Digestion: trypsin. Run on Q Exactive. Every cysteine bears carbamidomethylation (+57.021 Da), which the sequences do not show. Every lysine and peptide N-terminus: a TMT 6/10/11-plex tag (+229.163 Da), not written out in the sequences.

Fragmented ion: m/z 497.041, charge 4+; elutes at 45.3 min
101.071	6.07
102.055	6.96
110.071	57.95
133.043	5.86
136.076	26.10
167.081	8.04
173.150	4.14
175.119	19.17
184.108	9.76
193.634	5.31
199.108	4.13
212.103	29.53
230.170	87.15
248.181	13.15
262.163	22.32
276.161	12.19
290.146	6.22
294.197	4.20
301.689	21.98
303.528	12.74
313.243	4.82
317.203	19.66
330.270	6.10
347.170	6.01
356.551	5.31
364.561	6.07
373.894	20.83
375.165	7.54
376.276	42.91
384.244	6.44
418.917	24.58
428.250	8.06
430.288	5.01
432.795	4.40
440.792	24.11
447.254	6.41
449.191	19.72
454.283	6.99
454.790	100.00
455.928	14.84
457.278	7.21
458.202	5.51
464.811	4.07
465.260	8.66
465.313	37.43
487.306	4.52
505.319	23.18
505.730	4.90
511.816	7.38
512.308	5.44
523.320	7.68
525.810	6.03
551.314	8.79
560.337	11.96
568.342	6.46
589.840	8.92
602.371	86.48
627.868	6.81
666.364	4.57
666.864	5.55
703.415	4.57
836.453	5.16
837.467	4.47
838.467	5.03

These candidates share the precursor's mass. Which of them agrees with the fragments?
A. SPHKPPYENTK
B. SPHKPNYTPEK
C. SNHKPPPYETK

It is B, SPHKPNYTPEK. Matched b and y ion counts: 6 for A, 13 for B and 5 for C.

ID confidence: confident, 99%
Assigned peaks: imm(E) (102.055), imm(H) (110.071), imm(Y) (136.076), int PN-CO (184.108), int TP (199.108), int PN (212.103), tag ion (230.170), b(3)(2+) (276.161), y(3)(2+) (301.689), b(4)(3+) (303.528), b(1) (317.203), b(6)(3+) (373.894), int PNY (375.165), y(1) (376.276), b(7)(3+) (428.250), b(4)(2+) (454.790), y(2)-H2O (487.306), y(2) (505.319), a(3) (523.320), b(3) (551.314), b(6)(2+) (560.337), y(3) (602.371), y(4) (703.415)